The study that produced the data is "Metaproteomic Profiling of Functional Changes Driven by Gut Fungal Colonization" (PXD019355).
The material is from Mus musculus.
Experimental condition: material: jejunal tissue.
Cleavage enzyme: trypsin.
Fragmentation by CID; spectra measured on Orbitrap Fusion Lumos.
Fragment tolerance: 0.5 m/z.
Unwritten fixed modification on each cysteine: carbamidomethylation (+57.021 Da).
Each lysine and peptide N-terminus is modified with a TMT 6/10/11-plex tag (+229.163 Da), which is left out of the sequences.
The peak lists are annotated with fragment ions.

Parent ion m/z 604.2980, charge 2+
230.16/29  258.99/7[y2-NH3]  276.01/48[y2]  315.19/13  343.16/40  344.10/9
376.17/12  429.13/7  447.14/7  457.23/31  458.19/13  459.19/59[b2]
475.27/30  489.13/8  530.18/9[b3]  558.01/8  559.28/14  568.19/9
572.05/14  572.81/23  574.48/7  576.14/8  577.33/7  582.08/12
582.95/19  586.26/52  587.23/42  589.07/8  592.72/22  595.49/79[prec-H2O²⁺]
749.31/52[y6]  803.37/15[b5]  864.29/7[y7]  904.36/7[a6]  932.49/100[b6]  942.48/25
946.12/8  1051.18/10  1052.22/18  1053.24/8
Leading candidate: NDASWETR (0.98)
Modifications: only the fixed ones | Molecular formula: C48[13C]4H79N14[15N]O18 | Share of listed intensity explained: 43% | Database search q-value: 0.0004 | Protein: Neutral ceramidase (Asah2, Q9JHE3) | Position in protein: 687-694 | Taxon: Mus musculus | Precursor neutral mass: 1206.581 Da | Peptide ends: one end was not made by the enzyme | Order not fixed by the main ion series: S4-W5, T7-R8